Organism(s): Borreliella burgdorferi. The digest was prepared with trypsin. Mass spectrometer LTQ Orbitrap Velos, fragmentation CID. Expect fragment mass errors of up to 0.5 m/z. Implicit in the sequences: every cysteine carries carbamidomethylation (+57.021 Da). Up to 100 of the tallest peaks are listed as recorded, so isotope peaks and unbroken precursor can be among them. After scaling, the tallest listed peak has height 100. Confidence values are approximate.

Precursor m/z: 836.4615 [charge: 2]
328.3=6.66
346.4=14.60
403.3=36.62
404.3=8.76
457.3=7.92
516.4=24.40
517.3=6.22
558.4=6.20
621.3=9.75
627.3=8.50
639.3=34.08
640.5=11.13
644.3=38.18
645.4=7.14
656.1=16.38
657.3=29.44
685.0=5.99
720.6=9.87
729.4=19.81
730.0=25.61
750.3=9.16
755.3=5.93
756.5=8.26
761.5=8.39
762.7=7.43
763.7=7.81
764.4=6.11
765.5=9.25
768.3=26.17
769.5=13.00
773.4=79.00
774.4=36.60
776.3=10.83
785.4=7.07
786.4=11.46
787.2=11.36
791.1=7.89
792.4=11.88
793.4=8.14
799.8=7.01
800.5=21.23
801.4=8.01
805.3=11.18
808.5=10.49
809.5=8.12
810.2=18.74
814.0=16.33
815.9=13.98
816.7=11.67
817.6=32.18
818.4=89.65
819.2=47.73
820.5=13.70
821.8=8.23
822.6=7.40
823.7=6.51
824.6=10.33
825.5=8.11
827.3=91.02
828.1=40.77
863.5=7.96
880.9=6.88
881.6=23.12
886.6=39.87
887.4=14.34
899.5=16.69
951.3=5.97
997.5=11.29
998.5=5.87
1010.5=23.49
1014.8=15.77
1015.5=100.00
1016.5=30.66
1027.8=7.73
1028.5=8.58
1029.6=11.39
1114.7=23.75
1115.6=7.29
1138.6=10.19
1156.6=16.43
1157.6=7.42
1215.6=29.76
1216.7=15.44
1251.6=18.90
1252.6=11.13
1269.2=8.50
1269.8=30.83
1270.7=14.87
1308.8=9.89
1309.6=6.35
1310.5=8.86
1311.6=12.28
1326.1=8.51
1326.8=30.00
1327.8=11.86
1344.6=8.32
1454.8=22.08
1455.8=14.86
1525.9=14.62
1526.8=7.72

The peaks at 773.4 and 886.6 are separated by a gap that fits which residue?
Measured gap 113.2 versus residue mass 113.1: a match to leucine or isoleucine (L/I).

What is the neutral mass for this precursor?
First m/z − 1.00728, then × 2: 1670.908 Da.

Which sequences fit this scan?
LTLETVEIEQLGQAK, 0.99

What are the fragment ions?
328.3 b3, 346.4 y3, 403.3 y4, 404.3 y4 M+1, 457.3 b4, 516.4 y5, 517.3 y5 M+1, 558.4 b5, 639.3 b6-H2O, 640.5 b6-H2O M+1, 644.3 y6, 645.4 y6 M+1, 657.3 b6, 755.3 y7-H2O, 768.3 b7-H2O, 769.5 b7-H2O M+1, 773.4 y7, 774.4 y7 M+1, 786.4 b7, 827.3 prec-H2O²⁺, 881.6 b8-H2O, 886.6 y8, 887.4 y8 M+1, 899.5 b8, 1010.5 b9-H2O, 1015.5 y9, 1016.5 y9 M+1, 1028.5 b9, 1114.7 y10, 1115.6 y10 M+1, 1138.6 b10-H2O, 1156.6 b10, 1157.6 b10 M+1, 1215.6 y11, 1216.7 y11 M+1, 1251.6 b11-H2O, 1252.6 b11-H2O M+1, 1269.8 b11, 1270.7 b11 M+1, 1308.8 b12-H2O, 1326.8 b12, 1327.8 b12 M+1, 1344.6 y12, 1454.8 b13, 1455.8 b13 M+1, 1525.9 b14, 1526.8 b14 M+1